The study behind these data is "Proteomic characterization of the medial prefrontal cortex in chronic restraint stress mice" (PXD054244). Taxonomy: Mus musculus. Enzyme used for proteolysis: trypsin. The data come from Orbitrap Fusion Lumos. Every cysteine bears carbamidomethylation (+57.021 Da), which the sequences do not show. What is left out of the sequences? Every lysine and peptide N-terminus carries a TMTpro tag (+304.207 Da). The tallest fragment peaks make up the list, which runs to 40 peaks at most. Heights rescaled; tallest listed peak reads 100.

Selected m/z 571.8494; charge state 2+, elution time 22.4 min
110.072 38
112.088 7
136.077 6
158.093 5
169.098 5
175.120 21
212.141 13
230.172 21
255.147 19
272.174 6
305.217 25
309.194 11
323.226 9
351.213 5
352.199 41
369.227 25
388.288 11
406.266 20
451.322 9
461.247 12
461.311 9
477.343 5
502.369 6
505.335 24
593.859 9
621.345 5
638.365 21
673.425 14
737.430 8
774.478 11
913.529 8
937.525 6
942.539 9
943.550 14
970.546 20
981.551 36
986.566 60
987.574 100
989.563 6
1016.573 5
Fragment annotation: 175.120 y1 +R | 272.174 y2 +P | 369.227 y3 +P | 638.365 y6 +PAT | 737.430 y7 +V | 406.266 b1 +T | 505.335 b2 +V | 673.425 b4 +PA | 774.478 b5 +T | 158.093 y1-NH3 | 255.147 y2-NH3 | 352.199 y3-NH3 | 621.345 y6-NH3 | 477.343 a2 | 112.088 Imm-R-NH3 | 305.217 intact tag
Call: TVPATPPR
How sure: near certain
Chemical formula: C45[13C]7H88N12[15N]2O14; Theoretical neutral mass: 1141.6780 Da; Explained intensity: 38%; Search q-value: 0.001; Order not shown by the fragments: P3-A4